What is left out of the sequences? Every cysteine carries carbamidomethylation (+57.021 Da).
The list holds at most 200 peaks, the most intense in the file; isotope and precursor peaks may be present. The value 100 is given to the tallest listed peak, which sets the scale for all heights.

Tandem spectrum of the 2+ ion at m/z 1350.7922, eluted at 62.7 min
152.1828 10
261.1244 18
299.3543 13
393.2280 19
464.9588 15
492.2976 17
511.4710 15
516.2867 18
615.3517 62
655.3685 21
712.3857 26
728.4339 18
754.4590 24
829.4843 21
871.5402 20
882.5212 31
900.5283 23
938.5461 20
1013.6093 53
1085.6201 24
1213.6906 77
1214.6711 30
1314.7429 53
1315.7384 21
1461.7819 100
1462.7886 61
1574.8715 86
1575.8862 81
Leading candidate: AAPYLVLTALLIFTGAFLLGYVAFR, firm
PTMs: none
Formula: C135H206N28O30
Theoretical neutral mass: 2699.5455 Da
Precursor mass error: +9.0 ppm
Share of listed intensity explained: 87%
Cleavages seen: 16 of 24
Fragment assignments: [(261.12, "internal PY"), (393.23, "y3+"), (492.30, "y4+"), (516.29, "b5+"), (615.35, "b6+"), (655.37, "y5+"), (712.39, "y6+"), (728.43, "b7+"), (829.48, "b8+"), (882.52, "b9-H2O+"), (900.53, "b9+"), (938.55, "y8+"), (1013.61, "b10+"), (1085.62, "y9+"), (1213.69, "y11+"), (1314.74, "y12+"), (1315.74, "y12+ isotope"), (1461.78, "y13+"), (1462.79, "y13+ isotope"), (1574.87, "y14+"), (1575.89, "y14+ isotope")]

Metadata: Sample source (organism): Homo sapiens. The sample was digested using trypsin. Fragmentation technique: HCD.